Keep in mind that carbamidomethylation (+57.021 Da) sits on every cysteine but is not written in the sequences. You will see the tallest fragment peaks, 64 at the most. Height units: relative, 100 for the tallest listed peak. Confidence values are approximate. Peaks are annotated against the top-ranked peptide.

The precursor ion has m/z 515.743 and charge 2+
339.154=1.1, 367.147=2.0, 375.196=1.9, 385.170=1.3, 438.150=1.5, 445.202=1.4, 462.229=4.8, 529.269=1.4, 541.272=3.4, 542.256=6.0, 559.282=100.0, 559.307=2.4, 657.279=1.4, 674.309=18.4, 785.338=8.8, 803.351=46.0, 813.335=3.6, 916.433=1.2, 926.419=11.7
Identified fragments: y3 at 375.196; int PSAE at 385.170; y4-NH3 at 445.202; y4 at 462.229; y5-H2O at 541.272; y5-NH3 at 542.256; y5 at 559.282; y6-NH3 at 657.279; y6 at 674.309; y7-H2O at 785.338; y7 at 803.351; y8 at 916.433
Possible peptides:
1) NIEDPSAER | confident
Modifications: none
Chemical formula: C41H67N13O18

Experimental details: Digestion enzyme: trypsin. MS used: timsTOF Pro.